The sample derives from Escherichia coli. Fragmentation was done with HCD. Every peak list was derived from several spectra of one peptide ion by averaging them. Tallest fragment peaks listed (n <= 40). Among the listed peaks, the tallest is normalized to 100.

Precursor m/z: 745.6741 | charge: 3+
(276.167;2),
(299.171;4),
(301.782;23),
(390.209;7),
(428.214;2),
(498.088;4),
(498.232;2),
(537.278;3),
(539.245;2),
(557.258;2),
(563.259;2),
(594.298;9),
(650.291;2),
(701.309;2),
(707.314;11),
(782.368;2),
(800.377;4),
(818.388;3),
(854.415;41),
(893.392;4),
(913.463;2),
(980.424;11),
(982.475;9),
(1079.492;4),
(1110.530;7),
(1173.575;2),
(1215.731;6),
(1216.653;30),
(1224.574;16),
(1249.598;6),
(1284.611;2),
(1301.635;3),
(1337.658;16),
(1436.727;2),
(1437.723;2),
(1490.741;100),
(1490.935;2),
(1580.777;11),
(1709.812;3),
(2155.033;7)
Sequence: GTVS(ph)TESGVLNQQPYGFNTR
Estimated probability: 40%
Other possibilities: GT(ph)VSTESGVLNQQPYGFNTR (35%); GTVST(ph)ESGVLNQQPYGFNTR (20%)
The peaks do not settle the modification site.
Source protein: Peroxiredoxin OsmC (osmC, P0C0L2)
Species: Escherichia coli
Identified fragments (best match):
| m/z | ion |
|---|---|
| 276.167 | y2 |
| 390.209 | y3 |
| 537.278 | y4 |
| 594.298 | y5 |
| 854.415 | y7 |
| 982.475 | y8 |
| 1110.530 | y9 |
| 1224.574 | y10 |
| 1337.658 | y11 |
| 1436.727 | y12 |
| 1580.777 | y14 |
| 1709.812 | y15 |
| 980.424 | y17-H2O^2 |
| 428.214 | b5-H3PO4 |
| 557.258 | b6-H3PO4 |
| 701.309 | b8-H3PO4 |
| 800.377 | b9-H3PO4 |
| 913.463 | b10-H3PO4 |
| 1437.723 | y12 isotope |